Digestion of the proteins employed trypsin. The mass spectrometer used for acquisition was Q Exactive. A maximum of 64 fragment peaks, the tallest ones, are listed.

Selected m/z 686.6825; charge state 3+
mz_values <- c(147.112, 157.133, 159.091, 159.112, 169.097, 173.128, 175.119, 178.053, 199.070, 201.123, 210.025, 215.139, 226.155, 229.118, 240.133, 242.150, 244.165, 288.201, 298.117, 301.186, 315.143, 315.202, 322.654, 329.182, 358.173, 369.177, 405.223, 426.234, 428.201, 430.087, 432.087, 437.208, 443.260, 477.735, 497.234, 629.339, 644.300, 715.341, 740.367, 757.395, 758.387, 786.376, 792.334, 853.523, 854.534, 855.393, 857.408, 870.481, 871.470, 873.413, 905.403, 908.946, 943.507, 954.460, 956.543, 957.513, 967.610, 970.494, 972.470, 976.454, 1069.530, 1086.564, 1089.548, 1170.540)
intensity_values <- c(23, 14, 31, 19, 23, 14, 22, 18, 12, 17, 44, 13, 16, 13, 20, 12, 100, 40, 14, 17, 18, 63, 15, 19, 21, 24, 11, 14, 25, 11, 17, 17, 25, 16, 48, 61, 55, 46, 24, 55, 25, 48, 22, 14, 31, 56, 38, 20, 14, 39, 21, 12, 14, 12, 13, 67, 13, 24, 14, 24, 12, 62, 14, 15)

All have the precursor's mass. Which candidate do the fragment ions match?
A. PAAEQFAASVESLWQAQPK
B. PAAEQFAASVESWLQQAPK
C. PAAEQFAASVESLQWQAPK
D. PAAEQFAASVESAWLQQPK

C = PAAEQFAASVESLQWQAPK. Matched ions (b and y): 16 for A, 16 for B, 18 for C and 14 for D.

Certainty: very high
What each peak is: [(147.112, "y1"), (159.091, "W immonium"), (169.097, "b2"), (173.128, "int. SL-CO"), (201.123, "int. SL"), (226.155, "y2-H2O"), (229.118, "int. VE"), (240.133, "b3"), (242.150, "int. LQ"), (244.165, "y2"), (315.143, "int. QW"), (315.202, "y3"), (329.182, "int. SLQ"), (369.177, "b4"), (426.234, "y4-NH3"), (443.260, "y4"), (497.234, "b5"), (629.339, "y5"), (644.300, "b6"), (715.341, "b7"), (740.367, "y6-NH3"), (757.395, "y6"), (786.376, "b8"), (855.393, "b9-H2O"), (870.481, "y7"), (873.413, "b9"), (954.460, "b10-H2O"), (957.513, "y8"), (972.470, "b10"), (1069.530, "y9-NH3"), (1086.564, "y9"), (1170.540, "b12-H2O")]